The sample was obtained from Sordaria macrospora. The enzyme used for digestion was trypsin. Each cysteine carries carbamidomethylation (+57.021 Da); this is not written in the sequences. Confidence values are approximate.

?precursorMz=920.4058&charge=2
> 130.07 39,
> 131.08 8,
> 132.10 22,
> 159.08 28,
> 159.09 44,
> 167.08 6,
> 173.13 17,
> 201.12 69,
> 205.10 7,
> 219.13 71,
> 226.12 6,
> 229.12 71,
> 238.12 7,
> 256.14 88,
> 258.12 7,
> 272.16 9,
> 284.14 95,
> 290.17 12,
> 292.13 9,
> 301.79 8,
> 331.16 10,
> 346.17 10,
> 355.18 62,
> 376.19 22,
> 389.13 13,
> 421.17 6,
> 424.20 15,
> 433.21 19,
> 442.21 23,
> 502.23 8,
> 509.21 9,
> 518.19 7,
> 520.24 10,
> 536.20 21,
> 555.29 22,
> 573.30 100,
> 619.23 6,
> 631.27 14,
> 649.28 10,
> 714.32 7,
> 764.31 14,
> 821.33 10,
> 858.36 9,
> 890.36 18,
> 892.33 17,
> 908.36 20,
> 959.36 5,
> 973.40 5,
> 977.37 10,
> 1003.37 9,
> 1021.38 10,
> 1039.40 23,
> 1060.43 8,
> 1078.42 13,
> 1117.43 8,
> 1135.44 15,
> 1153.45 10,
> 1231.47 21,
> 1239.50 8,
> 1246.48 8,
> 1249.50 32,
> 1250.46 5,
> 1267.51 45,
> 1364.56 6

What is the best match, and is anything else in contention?
DLFGSEDGSSTGNPWASL - confident

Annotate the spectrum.
573.30  y5
284.14  internal PW
256.14  internal PW-CO
229.12  b2
219.13  y2
201.12  a2
355.18  internal PWA
1267.51  b13
159.09  imm. W
1249.50  b13-H2O
159.08  internal TG
442.21  internal PWAS
132.10  y1
555.29  y5-H2O
376.19  b3
908.36  b9
433.21  b4
890.36  b9-H2O
1135.44  b12-H2O
764.31  b7
631.27  b6-H2O
1078.42  b11-H2O
290.17  y3
1153.45  b12
821.33  b8
977.37  b10-H2O
520.24  b5
649.28  b6
292.13  internal FGS
272.16  y3-H2O
502.23  b5-H2O
131.08  internal TG-CO
258.12  internal WA
205.10  internal FG
421.17  internal FGSE
1364.56  b14

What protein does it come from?
pyridoxal 5'-phosphate synthase (SMACR_00947, A0A8S8ZPP2), residues 148 to 165.